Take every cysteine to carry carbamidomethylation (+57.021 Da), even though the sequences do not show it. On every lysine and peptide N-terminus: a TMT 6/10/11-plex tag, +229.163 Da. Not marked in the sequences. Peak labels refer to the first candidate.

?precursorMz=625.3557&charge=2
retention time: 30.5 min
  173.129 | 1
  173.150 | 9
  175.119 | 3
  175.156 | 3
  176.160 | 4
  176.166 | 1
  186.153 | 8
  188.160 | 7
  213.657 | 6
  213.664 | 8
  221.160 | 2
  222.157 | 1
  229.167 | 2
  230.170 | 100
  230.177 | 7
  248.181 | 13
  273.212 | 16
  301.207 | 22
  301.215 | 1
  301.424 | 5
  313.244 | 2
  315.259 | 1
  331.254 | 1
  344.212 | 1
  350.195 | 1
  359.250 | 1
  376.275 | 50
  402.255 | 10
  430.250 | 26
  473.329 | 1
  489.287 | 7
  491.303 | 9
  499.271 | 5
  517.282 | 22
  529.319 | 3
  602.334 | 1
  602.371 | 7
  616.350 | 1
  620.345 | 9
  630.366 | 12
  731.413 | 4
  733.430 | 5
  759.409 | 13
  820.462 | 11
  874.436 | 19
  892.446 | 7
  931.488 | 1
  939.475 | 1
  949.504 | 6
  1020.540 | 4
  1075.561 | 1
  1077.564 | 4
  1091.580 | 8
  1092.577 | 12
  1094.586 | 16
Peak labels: y1 (376.275), y2 (491.303), y3 (620.345), y4 (733.430), y5 (820.462), y6 (949.504), b1 (301.207), b2 (430.250), b3 (517.282), b4 (630.366), b5 (759.409), b6 (874.436), y1-NH3 (359.250), y3-H2O (602.334), y6-H2O (931.488), b3-H2O (499.271), a1 (273.212), a2 (402.255), a3 (489.287), a4 (602.371), a5 (731.413), precursor-H2O++ (616.350), cleaved tag (230.170)
Candidate sequences:
- AESLEDK, probability 0.99
Mods: only the fixed ones | Error: +0.1 ppm | Matched intensity: 71% | Bonds covered: 6 of 6 | From protein: Centrosomal protein of 128 kDa (Cep128, Q8BI22) | Observed mass: 1248.697 Da

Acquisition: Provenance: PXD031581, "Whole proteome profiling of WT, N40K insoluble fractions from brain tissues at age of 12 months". Organism: Mus musculus. Insoluble proteome of hippocampus from 12-month-old wild-type and N40K transgenic mice (splicing-related Alzheimer's disease model) was profiled to find protein changes in insoluble fractions. Samples were TMT-multiplexed and fractionated by basic pH reverse-phase chromatography before LC-MS/MS. The digest was prepared with trypsin. Instrument: Q Exactive HF, HCD.